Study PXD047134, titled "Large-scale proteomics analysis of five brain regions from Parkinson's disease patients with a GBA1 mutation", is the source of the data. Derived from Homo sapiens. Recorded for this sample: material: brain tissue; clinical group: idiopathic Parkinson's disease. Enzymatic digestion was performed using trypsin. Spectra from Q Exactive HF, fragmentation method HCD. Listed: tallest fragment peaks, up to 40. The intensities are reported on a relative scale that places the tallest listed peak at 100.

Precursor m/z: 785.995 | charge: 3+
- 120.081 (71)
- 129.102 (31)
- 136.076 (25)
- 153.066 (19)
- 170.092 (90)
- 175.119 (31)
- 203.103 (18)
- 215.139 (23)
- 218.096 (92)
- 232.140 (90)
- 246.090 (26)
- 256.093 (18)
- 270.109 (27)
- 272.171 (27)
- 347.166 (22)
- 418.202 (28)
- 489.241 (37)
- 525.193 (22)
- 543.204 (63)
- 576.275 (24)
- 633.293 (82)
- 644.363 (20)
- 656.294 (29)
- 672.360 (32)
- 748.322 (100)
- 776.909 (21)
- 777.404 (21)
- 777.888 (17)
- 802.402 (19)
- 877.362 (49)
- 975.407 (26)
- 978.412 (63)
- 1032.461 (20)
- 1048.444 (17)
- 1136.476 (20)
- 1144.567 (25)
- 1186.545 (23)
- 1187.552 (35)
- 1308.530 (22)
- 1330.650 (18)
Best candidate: NMPGDSADLFGDGTTEDGSAAN(+0.98)GR
Posterior probability: 99%
PTMs: deamidation on N22
Chemical formula: C93H142N28O42S
Monoisotopic mass: 2354.9557 Da
Intensity explained: 61%
Protein match: Caytaxin (ATCAY, Q86WG3)
Protein's organism: Homo sapiens
Measured neutral mass: 2354.963 Da
Residues the ladder does not order: N1-M2, P3-F10, G11-D12, G13-T14
Fragment annotation:
748.322  y8+
218.096  a2+
232.140  y2+
633.293  y7+
120.081  Imm-F
978.412  y10+
543.204  PGDSAD internal
877.362  y9+
489.241  y5+
175.119  y1+
418.202  y4+
270.109  PGD internal
246.090  b2+
576.275  y6+
1308.530  y14+
347.166  y3+
1136.476  y12+
203.103  TT internal
1048.444  b10+